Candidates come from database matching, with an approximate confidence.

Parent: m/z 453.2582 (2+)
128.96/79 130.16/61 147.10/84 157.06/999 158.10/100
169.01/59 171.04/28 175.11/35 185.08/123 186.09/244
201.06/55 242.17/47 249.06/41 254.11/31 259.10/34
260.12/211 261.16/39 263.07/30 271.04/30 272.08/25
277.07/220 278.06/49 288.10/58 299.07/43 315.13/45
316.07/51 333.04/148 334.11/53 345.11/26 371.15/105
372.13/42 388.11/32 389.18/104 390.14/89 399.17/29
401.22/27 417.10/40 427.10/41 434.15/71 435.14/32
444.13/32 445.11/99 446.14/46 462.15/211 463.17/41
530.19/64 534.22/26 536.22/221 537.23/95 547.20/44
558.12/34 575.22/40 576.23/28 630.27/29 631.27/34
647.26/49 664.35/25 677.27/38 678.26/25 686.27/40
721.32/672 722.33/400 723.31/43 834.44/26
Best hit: AIGQFELK, very strong, 99%
Modifications: none; Calculated monoisotopic mass: 904.5018 Da; Share of listed intensity explained: 54%; Bond coverage: 7 of 7; Protein match: Trigger factor (tig, Q118P4); Residues: 87-94; Observed mass: 904.502 Da; Stretches of unproven order: none
Fragment annotation:
| m/z | ion |
|---|---|
| 147.10 | y1 |
| 157.06 | a2 |
| 185.08 | b2 |
| 260.12 | y2 |
| 333.04 | y5^2+ |
| 371.15 | y3-18 |
| 389.18 | y3 |
| 536.22 | y4 |
| 537.23 | y4 iso1 |
| 647.26 | y5-17 |
| 664.35 | y5 |
| 721.32 | y6 |
| 722.33 | y6 iso1 |
| 834.44 | y7 |

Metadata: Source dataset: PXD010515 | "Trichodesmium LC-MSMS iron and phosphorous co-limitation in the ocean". The biological source of the sample is Trichodesmium erythraeum IMS101. The sample: strain: IMS101. The protease here was trypsin. Spectrometer: Orbitrap Fusion. Fragment m/z values are accurate only to about 0.5.